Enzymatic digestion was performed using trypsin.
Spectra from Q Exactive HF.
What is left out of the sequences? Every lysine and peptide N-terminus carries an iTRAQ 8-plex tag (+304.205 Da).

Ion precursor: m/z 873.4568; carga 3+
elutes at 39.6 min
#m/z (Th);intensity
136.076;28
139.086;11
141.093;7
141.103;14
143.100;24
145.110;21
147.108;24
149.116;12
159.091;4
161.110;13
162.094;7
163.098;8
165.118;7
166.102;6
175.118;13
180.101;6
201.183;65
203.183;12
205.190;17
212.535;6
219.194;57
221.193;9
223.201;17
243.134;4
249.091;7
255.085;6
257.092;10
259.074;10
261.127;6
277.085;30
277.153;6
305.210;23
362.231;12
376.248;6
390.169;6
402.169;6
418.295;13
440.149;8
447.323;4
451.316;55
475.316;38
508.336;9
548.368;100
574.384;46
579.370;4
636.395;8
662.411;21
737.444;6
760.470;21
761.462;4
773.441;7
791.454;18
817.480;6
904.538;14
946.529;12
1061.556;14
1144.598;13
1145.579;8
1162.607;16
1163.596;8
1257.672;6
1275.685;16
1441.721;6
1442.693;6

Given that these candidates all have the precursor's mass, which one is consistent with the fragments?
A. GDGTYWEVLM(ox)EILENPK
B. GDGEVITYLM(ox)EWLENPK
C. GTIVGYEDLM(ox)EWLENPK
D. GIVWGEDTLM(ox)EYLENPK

D, peptide GIVWGEDTLM(ox)EYLENPK.

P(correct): 99%
Peak identities:
  136.076 imm(Y)
  159.091 imm(W)
  243.134 internal-LE
  249.091 internal-M(ox)E-CO
  259.074 internal-M(ox)E-H2O
  261.127 internal-LM(ox)
  277.085 internal-M(ox)E
  277.153 internal-YL
  305.210 cleaved tag
  362.231 b1
  390.169 internal-LM(ox)E
  440.149 internal-M(ox)EY
  447.323 a2
  451.316 y1
  475.316 b2
  548.368 y2
  574.384 b3
  662.411 y3
  760.470 b4
  773.441 y4-H2O
  791.454 y4
  817.480 b5
  904.538 y5
  946.529 b6
  1061.556 b7
  1144.598 b8-H2O
  1162.607 b8
  1257.672 b9-H2O
  1275.685 b9